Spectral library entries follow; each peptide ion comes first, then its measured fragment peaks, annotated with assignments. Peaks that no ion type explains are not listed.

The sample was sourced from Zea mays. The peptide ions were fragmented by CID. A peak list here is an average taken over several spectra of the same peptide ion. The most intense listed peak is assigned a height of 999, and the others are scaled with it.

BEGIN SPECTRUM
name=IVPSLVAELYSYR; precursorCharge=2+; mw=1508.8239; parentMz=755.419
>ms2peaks
[280.160, 116] "internal PSL-H2O"
[298.170, 197] "internal PSL"
[379.228, 27] "b4-H2O"
[425.207, 84] "y3"
[468.274, 104] "internal PSLVA"
[492.310, 27] "b5-H2O"
[510.320, 44] "b5"
[588.269, 242] "y4"
[597.315, 112] "internal PSLVAE"
[609.389, 34] "b6"
[640.330, 59] "y11-H2O 2+"
[649.333, 999] "y11 2+"
[698.867, 65] "y12 2+"
[701.351, 258] "y5"
[830.393, 377] "y6"
[883.417, 22] "y7-H2O"
[901.429, 833] "y7"
[1000.496, 482] "y8"
[1113.579, 179] "y9"
[1200.611, 183] "y10"
[1297.663, 276] "y11"
END SPECTRUM
Posterior probability: 99%

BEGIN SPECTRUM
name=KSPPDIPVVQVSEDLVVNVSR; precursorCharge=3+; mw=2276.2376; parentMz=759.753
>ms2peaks
[475.257, 537] "y4"
[531.298, 366] "b10 2+"
[574.322, 999] "y5"
[580.828, 253] "b11 2+"
[624.344, 164] "b12 2+"
[638.341, 613] "b6"
[673.388, 701] "y6"
[688.865, 192] "b13 2+"
[746.375, 328] "b14 2+"
[786.476, 211] "y7"
[802.918, 247] "b15 2+"
[803.422, 298] "b15 2+ M+1"
[834.461, 445] "b8"
[901.497, 638] "y8"
[933.527, 287] "b9"
[1030.538, 249] "y9"
[1061.587, 430] "b10"
[1117.571, 547] "y10"
[1216.644, 149] "y11"
[1217.639, 149] "y11 M+1"
END SPECTRUM
Posterior probability: 99%

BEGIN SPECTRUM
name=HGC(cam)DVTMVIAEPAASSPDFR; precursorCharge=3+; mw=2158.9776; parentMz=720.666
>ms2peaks
[322.179, 117] "y2"
[450.684, 185] "b8 2+"
[474.225, 240] "y9 2+"
[507.224, 126] "b9 2+"
[534.257, 105] "y4"
[621.289, 125] "y5"
[652.241, 129] "b6-H2O"
[670.253, 178] "b6"
[708.319, 251] "y6"
[779.360, 276] "y7"
[783.281, 67] "b7-H2O"
[801.290, 457] "b7"
[850.394, 215] "y8"
[872.364, 72] "a8"
[900.359, 623] "b8"
[947.447, 999] "y9"
[1013.441, 158] "b9"
[1076.485, 149] "y10"
[1084.483, 106] "b10"
[1147.525, 110] "y11"
[1213.520, 122] "b11"
END SPECTRUM
Posterior probability: 99%

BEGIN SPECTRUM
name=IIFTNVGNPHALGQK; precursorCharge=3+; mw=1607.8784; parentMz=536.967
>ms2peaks
[199.177, 117] "a2"
[216.094, 66] "internal TN"
[221.124, 60] "internal FT-CO"
[249.118, 76] "internal FT"
[332.185, 134] "y3"
[345.148, 137] "internal FTN-H2O"
[363.159, 200] "internal FTN"
[375.709, 83] "y7 2+"
[445.268, 147] "y4"
[461.241, 113] "y9 2+"
[462.230, 102] "internal FTNV"
[510.774, 93] "y10 2+"
[516.305, 267] "y5"
[567.795, 260] "y11 2+"
[574.294, 241] "b11-NH3 2+"
[604.311, 87] "internal PHALGQ"
[609.806, 107] "y12-NH3 2+"
[618.317, 384] "y12 2+"
[653.361, 194] "y6"
[682.849, 109] "y13-H2O 2+"
[683.345, 186] "y13-NH3 2+"
[691.851, 527] "y13 2+"
[733.393, 89] "y7-NH3"
[739.380, 113] "y14-H2O 2+"
[748.394, 78] "y14 2+"
[750.413, 999] "y7"
[864.457, 219] "y8"
[904.455, 122] "y9-NH3"
[921.476, 940] "y9"
[1020.544, 209] "y10"
[1134.589, 179] "y11"
[1235.632, 60] "y12"
END SPECTRUM
Posterior probability: 99%